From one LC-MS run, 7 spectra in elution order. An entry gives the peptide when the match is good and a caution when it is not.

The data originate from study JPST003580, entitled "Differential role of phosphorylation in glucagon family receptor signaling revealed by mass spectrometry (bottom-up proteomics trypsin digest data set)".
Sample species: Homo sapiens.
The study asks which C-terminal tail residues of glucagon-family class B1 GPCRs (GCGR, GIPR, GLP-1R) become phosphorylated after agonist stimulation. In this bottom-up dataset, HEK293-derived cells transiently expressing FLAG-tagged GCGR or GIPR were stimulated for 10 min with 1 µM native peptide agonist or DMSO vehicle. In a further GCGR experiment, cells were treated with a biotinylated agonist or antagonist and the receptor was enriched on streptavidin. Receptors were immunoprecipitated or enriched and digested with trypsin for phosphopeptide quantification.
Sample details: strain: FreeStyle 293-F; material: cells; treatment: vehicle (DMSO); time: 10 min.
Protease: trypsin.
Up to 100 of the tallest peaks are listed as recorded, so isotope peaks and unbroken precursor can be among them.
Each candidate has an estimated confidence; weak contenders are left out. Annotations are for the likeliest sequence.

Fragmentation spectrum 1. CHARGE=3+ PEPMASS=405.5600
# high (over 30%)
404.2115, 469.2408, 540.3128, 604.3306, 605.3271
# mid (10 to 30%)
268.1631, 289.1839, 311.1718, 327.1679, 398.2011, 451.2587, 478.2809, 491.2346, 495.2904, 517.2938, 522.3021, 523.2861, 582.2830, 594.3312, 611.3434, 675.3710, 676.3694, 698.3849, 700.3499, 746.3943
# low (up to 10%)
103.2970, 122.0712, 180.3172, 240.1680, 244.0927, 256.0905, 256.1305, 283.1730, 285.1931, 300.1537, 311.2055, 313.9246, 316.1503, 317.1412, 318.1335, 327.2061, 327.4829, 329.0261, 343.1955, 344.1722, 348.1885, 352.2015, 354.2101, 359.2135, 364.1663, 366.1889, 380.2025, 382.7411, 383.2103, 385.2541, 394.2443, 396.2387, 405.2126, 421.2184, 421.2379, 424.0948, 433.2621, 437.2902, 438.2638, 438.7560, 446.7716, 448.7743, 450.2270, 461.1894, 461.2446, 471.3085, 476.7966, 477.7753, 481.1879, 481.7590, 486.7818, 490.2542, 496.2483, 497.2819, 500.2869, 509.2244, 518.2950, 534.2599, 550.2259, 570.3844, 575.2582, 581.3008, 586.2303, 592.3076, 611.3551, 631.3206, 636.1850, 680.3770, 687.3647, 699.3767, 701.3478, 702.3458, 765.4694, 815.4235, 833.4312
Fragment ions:
int(PSA)	256.1305
b2-NH3	268.1631
b2	285.1931
y3	289.1839
int(IDA)	300.1537
int(SID)	316.1503
int(PSAA)	327.1679
int(AASI)	343.1955
b4-H2O	451.2587
b10-H2O^2+	490.2542
y5	517.2938
y5 iso1	518.2950
b5-H2O	522.3021
b5-NH3	523.2861
b5	540.3128
b6-NH3	594.3312
y6	604.3306
b6	611.3551
y7	675.3710
y7 iso1	676.3694
b7-H2O	680.3770
b7	698.3849
y8	746.3943
y9-H2O	815.4235
y9	833.4312
Match: [+57.0215]-VKPSAASIDAAK (prob. 70%)
Neutral mass: 1213.658 Da

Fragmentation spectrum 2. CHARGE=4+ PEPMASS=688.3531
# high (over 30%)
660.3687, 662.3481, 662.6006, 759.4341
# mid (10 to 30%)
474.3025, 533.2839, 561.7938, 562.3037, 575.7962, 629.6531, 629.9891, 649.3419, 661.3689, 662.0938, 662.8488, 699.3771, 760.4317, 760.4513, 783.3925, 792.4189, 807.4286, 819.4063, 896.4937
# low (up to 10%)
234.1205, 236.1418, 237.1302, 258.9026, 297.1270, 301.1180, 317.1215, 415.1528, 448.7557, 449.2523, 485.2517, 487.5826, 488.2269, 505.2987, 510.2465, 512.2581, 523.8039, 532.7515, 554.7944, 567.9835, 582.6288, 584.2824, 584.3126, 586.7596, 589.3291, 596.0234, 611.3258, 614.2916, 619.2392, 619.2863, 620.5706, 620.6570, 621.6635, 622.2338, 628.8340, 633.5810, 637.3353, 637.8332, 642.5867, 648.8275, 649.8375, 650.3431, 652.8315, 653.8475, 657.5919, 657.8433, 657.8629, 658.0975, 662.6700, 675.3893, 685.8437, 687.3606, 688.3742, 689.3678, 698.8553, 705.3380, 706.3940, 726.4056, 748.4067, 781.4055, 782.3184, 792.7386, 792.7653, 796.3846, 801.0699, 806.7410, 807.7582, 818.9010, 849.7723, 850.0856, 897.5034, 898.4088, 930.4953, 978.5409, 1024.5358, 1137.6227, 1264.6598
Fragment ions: none made
Match: unassigned
Neutral mass: 2749.383 Da

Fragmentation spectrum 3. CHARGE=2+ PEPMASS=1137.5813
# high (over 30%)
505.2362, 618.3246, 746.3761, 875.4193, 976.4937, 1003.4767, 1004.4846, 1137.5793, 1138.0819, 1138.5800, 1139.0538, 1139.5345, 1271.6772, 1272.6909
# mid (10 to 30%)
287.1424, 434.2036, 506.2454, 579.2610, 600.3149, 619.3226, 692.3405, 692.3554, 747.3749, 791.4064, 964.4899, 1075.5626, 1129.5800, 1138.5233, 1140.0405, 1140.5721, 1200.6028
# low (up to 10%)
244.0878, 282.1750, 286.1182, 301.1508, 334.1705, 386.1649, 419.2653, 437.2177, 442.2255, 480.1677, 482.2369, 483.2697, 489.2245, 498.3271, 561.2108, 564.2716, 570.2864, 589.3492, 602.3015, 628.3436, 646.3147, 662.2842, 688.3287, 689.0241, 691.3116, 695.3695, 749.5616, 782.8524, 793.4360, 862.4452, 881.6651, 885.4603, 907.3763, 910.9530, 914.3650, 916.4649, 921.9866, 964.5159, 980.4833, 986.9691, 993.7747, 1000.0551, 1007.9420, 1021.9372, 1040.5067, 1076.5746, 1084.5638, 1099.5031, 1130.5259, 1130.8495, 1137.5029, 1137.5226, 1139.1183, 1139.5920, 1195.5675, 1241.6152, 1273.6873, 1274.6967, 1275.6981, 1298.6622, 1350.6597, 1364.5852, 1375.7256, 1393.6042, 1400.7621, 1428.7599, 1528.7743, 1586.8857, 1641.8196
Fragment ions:
int(QEQ)	386.1649
b4	434.2036
int(ALQE)	442.2255
b5	505.2362
y5	579.2610
b6-H2O	600.3149
b6	618.3246
b6 iso1	619.3226
y6	692.3405
b7	746.3761
b7 iso1	747.3749
y7	791.4064
y8	862.4452
b8	875.4193
y16^2+	885.4603
y9	976.4937
b9	1003.4767
b9 iso1	1004.4846
y10	1075.5626
y10 iso1	1076.5746
prec^2+	1137.5793
prec^2+ iso1	1138.0819
prec^2+ iso2	1138.5800
y12	1271.6772
y12 iso1	1272.6909
y12 iso2	1273.6873
y12 iso3	1274.6967
b12	1298.6622
y14	1528.7743
Match: [+57.0215]-ASAFALQEQPVVNAVIDDTTK (prob. 75%)
Neutral mass: 2273.148 Da

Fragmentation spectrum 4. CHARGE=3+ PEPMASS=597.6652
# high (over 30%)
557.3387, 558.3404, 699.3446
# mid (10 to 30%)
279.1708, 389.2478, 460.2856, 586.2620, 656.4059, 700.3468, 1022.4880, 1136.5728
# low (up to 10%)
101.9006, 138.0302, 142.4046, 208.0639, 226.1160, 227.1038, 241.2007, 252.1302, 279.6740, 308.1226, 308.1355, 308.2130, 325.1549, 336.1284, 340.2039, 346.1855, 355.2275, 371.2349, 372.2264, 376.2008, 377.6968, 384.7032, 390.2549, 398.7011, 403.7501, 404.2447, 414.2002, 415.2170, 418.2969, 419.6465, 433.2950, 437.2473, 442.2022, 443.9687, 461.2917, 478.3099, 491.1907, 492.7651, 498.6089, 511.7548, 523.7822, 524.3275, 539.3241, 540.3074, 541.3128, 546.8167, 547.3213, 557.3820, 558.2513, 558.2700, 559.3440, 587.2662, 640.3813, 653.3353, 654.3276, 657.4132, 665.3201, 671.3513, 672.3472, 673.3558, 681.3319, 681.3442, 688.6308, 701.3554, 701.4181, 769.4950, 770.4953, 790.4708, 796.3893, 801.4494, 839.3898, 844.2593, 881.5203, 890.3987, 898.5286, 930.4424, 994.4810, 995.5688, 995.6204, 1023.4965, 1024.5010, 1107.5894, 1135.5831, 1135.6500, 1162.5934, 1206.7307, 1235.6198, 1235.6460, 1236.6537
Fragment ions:
int(PE)	227.1038
y5^2+	279.1708
y5^2+ iso1	279.6740
a2	308.1226
y3-H2O	371.2349
y3-NH3	372.2264
y3	389.2478
y3 iso1	390.2549
b6^2+	398.7011
y4	460.2856
y4 iso1	461.2917
b8^2+	511.7548
y5-H2O	539.3241
y5-NH3	540.3074
y10^2+	546.8167
y5	557.3387
b4	586.2620
b4 iso1	587.2662
y6	656.4059
y6 iso1	657.4132
a5	671.3513
b5-H2O	681.3319
b5	699.3446
b5 iso1	700.3468
b5 iso2	701.3554
y7	769.4950
y7 iso1	770.4953
b6	796.3893
y14-NH3^2+	801.4494
y8-NH3	881.5203
y8	898.5286
y9	995.5688
b8	1022.4880
b8 iso1	1023.4965
b8 iso2	1024.5010
b9	1135.5831
Match: [+57.0215]-DYLHLPPEIVPATLR (prob. 45%) / DYLH[+57.0215]LPPEIVPATLR (prob. 20%)
Same sequence; the site is what is uncertain.
Neutral mass: 1789.974 Da

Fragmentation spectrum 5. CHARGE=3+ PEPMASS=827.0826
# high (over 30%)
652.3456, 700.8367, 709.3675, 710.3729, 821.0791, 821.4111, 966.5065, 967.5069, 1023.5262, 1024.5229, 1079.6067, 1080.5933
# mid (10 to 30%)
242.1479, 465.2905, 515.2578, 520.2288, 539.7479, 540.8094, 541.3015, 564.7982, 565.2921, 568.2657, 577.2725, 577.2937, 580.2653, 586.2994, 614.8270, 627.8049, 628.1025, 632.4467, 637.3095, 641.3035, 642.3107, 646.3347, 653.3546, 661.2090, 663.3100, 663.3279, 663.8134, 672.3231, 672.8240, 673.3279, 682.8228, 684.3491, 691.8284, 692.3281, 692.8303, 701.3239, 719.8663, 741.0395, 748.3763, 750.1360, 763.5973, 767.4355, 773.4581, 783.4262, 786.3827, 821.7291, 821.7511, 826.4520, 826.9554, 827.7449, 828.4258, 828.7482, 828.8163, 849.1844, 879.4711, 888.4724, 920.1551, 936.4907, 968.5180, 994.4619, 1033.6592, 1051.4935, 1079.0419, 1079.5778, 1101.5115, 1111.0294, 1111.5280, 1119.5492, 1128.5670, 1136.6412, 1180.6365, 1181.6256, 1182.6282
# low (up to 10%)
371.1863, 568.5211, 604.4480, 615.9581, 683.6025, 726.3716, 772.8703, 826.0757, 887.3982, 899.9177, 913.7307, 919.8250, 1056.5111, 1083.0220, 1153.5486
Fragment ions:
b2	242.1479
b10-NH3^2+	568.2657
b11-H2O^2+	641.3035
y6	652.3456
y6 iso1	653.3546
b12-H2O^2+	691.8284
b12-H2O^2+ iso1	692.3281
b12-H2O^2+ iso2	692.8303
b12^2+	700.8367
b13-H2O^2+	748.3763
prec-H2O^3+	821.0791
prec-H2O^3+ iso1	821.4111
prec-H2O^3+ iso2	821.7511
y8	879.4711
y9	966.5065
y9 iso1	967.5069
y9 iso2	968.5180
b8	994.4619
b9	1051.4935
y10	1079.5778
b20-H2O^2+	1101.5115
y20-NH3^2+	1111.0294
y20-NH3^2+ iso1	1111.5280
y20^2+	1119.5492
y11	1180.6365
Match: LQPH[+57.0215]EFQGGTFTISNLGMFGIK (prob. 30%) / LQPHE[+57.0215]FQGGTFTISNLGMFGIK (prob. 5%)
Same sequence; the site is what is uncertain.
Neutral mass: 2478.226 Da

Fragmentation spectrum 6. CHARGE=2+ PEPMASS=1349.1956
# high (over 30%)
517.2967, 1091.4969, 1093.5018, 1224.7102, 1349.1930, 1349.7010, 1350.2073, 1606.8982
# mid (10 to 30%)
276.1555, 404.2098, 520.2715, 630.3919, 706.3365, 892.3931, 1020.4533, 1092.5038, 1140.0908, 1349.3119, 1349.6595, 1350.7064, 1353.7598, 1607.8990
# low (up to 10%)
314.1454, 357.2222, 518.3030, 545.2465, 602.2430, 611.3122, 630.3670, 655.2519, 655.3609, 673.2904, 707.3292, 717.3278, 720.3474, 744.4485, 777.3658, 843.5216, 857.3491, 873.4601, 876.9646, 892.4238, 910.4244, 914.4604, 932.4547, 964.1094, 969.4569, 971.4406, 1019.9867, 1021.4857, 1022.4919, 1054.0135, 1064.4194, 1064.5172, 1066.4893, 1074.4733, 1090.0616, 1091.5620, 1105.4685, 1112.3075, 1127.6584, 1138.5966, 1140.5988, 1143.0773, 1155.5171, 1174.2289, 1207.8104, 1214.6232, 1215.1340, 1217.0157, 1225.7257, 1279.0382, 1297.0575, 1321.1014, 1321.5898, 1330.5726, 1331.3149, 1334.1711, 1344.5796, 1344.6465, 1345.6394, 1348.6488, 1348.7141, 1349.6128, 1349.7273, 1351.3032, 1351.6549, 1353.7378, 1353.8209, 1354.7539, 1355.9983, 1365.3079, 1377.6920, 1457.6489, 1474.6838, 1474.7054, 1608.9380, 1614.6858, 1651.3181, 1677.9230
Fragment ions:
y2	276.1555
y3	404.2098
y4	517.2967
y4 iso1	518.3030
b4	520.2715
y5	630.3919
b6	706.3365
b7	777.3658
b8	892.3931
b9	1020.4533
b10-NH3	1074.4733
b10	1091.4969
b10 iso1	1092.5038
y10	1127.6584
y22^2+	1140.0908
y22^2+ iso1	1140.5988
y11	1224.7102
b13	1344.6465
b13 iso1	1345.6394
prec^2+	1349.1930
y12	1353.7598
y12 iso1	1354.7539
y15	1606.8982
y15 iso1	1607.8990
y16	1677.9230
Match: [+57.0215]-ITFTGEADQAPGVEPGDIVLLLQEK (prob. 75%)
Neutral mass: 2696.377 Da

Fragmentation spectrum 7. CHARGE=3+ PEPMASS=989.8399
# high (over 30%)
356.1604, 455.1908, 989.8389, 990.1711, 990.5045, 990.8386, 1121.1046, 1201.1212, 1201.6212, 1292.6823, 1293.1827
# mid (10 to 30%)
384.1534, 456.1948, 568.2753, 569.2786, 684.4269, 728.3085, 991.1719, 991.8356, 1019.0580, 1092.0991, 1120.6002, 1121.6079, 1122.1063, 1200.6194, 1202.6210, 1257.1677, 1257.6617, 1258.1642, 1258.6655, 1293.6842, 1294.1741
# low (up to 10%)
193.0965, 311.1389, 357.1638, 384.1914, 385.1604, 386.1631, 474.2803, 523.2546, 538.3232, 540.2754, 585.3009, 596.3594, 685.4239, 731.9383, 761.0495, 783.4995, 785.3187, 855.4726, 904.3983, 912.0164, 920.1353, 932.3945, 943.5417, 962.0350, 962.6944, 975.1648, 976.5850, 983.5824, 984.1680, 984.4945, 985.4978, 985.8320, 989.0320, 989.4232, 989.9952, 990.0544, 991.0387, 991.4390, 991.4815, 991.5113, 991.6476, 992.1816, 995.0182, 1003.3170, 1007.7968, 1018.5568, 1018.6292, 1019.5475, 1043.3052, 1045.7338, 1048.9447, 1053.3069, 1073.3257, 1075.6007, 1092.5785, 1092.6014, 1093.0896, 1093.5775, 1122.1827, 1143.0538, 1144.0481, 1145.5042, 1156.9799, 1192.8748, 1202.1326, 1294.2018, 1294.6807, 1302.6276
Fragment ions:
a1	193.0965
a2	356.1604
a2 iso1	357.1638
b2	384.1534
b2 iso1	385.1604
b3	455.1908
b3 iso1	456.1948
int(PLDLV)	538.3232
b4	568.2753
b4 iso1	569.2786
y11^2+	596.3594
y6	684.4269
y6 iso1	685.4239
b5	728.3085
y14^2+	731.9383
y7	783.4995
b6	785.3187
y16^2+	855.4726
a7	904.3983
y17^2+	912.0164
b7	932.3945
prec-NH3^3+	984.1680
prec-NH3^3+ iso1	984.4945
prec^3+	989.8389
prec^3+ iso1	990.1711
prec^3+ iso2	990.5045
prec^3+ iso3	990.8386
y20^2+	1018.5568
y20^2+ iso1	1019.0580
y21^2+	1092.0991
y21^2+ iso1	1092.6014
y22^2+	1120.6002
y22^2+ iso1	1121.1046
y22^2+ iso2	1121.6079
y22^2+ iso3	1122.1063
b10	1145.5042
y23^2+	1200.6194
y23^2+ iso1	1201.1212
y23^2+ iso2	1201.6212
y23^2+ iso3	1202.1326
y24^2+	1257.1677
y24^2+ iso1	1257.6617
y24^2+ iso2	1258.1642
y24^2+ iso3	1258.6655
y25^2+	1292.6823
y25^2+ iso1	1293.1827
y25^2+ iso2	1293.6842
Match: [+57.0215]-YYALC[+57.0215]GFGGVLSC[+57.0215]GLTHTAVVPLDLVK (prob. 40%)
Neutral mass: 2966.498 Da